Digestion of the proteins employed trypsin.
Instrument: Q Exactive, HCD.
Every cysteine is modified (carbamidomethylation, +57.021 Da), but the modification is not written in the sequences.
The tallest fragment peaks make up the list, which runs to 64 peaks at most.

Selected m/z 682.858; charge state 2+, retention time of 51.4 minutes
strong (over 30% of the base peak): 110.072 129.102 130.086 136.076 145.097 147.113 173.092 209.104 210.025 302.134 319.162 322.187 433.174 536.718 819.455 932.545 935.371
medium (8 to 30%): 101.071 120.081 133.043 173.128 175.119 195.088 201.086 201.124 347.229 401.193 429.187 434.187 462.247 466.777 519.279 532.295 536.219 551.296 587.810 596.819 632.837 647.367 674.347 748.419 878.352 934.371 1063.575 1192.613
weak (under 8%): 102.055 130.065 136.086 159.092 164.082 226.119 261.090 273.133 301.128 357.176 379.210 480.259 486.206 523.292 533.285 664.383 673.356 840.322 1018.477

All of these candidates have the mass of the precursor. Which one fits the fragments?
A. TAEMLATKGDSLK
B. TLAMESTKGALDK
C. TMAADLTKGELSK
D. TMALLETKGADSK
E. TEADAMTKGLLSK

Select A (TAEMLATKGDSLK). Counting the matched b and y ions gives 17 for A, 2 for B, 4 for C, 1 for D and 6 for E.

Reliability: 0.99
Annotation: [(102.06, "E immonium"), (129.10, "y1-H2O+"), (130.09, "y1-NH3+"), (145.10, "a2+"), (147.11, "y1+"), (173.09, "b2+"), (173.13, "int(SL-CO)"), (201.09, "int(AE)"), (201.12, "int(SL)"), (261.09, "int(EM)"), (302.13, "b3+"), (347.23, "y3+"), (433.17, "b4+"), (462.25, "y4+"), (466.78, "y9++"), (519.28, "y5+"), (523.29, "y10-H2O++"), (532.30, "y10++"), (587.81, "y11-H2O++"), (596.82, "y11++"), (647.37, "y6+"), (674.35, "precursor-NH3++"), (748.42, "y7+"), (819.46, "y8+"), (932.55, "y9+"), (1018.48, "b10+"), (1063.58, "y10+"), (1192.61, "y11+")]